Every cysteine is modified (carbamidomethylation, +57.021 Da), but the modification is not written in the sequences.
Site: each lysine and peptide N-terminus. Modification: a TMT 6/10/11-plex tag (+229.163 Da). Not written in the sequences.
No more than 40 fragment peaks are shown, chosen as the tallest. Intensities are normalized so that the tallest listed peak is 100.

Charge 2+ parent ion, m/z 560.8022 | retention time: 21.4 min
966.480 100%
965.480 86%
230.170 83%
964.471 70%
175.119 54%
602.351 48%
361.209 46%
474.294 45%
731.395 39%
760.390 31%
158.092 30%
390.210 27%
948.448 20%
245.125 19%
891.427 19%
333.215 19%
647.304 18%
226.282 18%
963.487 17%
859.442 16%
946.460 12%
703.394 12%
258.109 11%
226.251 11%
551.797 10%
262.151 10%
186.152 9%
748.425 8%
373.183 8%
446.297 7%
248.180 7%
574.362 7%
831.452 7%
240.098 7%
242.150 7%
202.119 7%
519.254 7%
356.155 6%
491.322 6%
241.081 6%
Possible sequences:
1. MLQENTR	90%
Intensity explained: 53%
Bonds covered: 5 of 6
Organism: Homo sapiens
Stretches of unproven order: N5-T6
Peak assignments: y1-NH3 158.09, y1 175.12, tag ion 230.17, int QE-H2O 240.10, int LQ 242.15, int QE 258.11, a1 333.22, b1 361.21, y3-NH3 373.18, y3 390.21, a2 446.30, b2 474.29, y4 519.25, precursor-H2O^2+ 551.80, a3 574.36, b3 602.35, y5 647.30, a4 703.39, b4 731.40, y6 760.39

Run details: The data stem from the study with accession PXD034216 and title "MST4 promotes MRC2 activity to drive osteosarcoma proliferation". The sample is from Homo sapiens. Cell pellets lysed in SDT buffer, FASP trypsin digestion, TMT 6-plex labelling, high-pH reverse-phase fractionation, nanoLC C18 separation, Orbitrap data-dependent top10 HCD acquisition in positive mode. Sample conditions: strain: SaOS-2; material: osteosarcoma cells; tmt mix: MST4 overexpression and empty vector control, three replicates each. Peptides were produced with trypsin as the protease. Instrument: Orbitrap Fusion (fragmentation by HCD).